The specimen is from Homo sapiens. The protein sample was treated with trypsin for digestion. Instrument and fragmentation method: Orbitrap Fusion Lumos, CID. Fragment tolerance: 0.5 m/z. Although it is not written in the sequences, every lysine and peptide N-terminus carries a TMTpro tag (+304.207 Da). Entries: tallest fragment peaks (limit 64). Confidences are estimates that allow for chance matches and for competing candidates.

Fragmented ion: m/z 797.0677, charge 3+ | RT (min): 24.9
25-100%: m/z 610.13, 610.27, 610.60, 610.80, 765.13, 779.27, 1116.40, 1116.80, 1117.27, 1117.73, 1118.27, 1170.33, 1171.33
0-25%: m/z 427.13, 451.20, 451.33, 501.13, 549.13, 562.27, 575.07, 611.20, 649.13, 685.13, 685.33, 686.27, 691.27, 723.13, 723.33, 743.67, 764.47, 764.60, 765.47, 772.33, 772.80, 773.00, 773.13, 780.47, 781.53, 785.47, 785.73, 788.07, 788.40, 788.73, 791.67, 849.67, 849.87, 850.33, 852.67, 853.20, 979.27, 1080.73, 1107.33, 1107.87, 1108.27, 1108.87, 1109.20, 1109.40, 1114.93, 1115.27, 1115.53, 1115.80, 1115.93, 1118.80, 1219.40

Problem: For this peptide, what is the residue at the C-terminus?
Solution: Lysine, i.e. K.

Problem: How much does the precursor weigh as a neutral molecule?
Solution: Take the m/z, subtract 1.00728, multiply what remains by 3, and you get 2388.181 Da.

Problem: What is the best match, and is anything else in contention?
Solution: QEEERQDGGQNESFK (0.99)

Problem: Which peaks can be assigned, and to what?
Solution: y1 = 451.20 | b2 = 562.27 | b7++ = 610.60 | y3 = 685.33 | b3 = 691.27 | y11++ = 785.73 | b11++ = 788.40 | y12++ = 849.87 | b12++ = 853.20 | y14++ = 979.27

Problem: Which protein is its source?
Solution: Probable ATP-dependent RNA helicase DDX46 (DDX46, Q7L014), residues 916 to 930.

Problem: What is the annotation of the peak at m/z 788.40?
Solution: That's b11++ at m/z 788.40, in other words the first 11 residues (QEEERQDGGQN), charge 2+.

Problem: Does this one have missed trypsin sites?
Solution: 1 (after R5).

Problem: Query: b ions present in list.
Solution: b2, b3, b7, b11 and b12.